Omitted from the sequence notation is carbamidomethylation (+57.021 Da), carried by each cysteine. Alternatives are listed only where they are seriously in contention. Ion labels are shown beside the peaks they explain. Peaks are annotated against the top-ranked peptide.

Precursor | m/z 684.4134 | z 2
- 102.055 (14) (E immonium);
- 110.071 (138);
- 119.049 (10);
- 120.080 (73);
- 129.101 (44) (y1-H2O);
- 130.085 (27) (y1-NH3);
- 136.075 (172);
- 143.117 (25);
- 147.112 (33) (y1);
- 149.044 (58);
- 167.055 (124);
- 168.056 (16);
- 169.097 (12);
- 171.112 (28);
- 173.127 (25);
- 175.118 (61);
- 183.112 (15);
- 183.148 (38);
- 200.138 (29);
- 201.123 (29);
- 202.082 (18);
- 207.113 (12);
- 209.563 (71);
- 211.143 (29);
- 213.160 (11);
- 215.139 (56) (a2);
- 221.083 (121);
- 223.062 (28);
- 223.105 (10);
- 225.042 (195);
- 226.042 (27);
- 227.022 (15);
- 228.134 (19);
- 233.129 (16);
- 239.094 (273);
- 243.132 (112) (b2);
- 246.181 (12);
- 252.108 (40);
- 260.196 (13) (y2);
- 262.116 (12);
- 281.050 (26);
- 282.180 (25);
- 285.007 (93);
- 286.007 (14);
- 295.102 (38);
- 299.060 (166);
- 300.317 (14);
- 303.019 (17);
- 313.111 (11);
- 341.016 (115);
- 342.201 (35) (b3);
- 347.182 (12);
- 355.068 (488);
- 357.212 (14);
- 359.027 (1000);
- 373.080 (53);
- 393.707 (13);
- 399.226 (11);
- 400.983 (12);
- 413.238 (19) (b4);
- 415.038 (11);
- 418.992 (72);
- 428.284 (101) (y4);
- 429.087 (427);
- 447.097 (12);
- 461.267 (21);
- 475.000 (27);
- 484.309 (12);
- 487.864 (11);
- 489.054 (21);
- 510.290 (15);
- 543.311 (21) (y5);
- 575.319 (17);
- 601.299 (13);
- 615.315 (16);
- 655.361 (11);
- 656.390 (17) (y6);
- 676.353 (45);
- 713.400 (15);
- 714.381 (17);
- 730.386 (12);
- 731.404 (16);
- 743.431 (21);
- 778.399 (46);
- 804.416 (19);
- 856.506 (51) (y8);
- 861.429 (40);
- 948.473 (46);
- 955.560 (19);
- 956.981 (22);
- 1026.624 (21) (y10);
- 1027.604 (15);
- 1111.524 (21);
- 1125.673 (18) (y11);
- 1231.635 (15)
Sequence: IEVAVSLLDPALK (confidence 0.90)
Modifications: none; Elemental formula: C63H110N14O19; Calculated monoisotopic mass: 1366.8072 Da; Backbone bonds with an ion: 9 of 12; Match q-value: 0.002; Order not fixed by the main ion series: I1-E2, S6-L7, P10-A11
Probably mixed in: VGISFNLPLYSGGATNSQVK (3+, m/z 684.70): 246.181 (y2) | 357.212 (b4) | 461.267 (y4) | 731.404 (b7) | 804.416 (y8) | 948.473 (y10)

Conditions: Proteins were digested with trypsin. Spectrometer: Q Exactive HF-X.